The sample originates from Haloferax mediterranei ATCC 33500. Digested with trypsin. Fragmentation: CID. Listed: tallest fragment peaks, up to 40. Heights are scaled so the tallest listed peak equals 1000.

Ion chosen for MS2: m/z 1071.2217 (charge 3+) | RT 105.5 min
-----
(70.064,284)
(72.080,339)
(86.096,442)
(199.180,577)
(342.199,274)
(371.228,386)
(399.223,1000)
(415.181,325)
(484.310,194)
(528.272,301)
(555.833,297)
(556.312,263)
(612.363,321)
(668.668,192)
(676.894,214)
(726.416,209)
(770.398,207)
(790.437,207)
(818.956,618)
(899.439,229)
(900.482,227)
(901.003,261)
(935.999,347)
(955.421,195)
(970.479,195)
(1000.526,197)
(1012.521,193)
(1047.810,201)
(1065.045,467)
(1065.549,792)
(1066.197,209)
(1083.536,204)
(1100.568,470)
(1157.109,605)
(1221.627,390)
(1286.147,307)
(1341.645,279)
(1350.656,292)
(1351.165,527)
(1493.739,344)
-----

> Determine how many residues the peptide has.
Residues: 29.

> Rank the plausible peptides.
  LLDGLEEELAEEAYGQVELRPGAAELIQR	confident

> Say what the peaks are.
70.064 Imm-P; 72.080 Imm-V; 86.096 Imm-L/I; 199.180 a2; 342.199 b3; 371.228 a4; 399.223 b4; 415.181 int DGLE; 555.833 y10^2; 612.363 y11^2; 676.894 y12^2; 726.416 y13^2; 770.398 b7; 790.437 y14^2; 818.956 y15^2; 899.439 b8; 900.482 y16^2; 935.999 y17^2; 1000.526 y18^2; 1012.521 b9; 1065.045 y19^2; 1065.549 precursor-NH3^3; 1083.536 b10; 1100.568 y20^2; 1157.109 y21^2; 1221.627 y22^2; 1286.147 y23^2; 1341.645 b12; 1350.656 y24^2; 1351.165 y24^2 iso1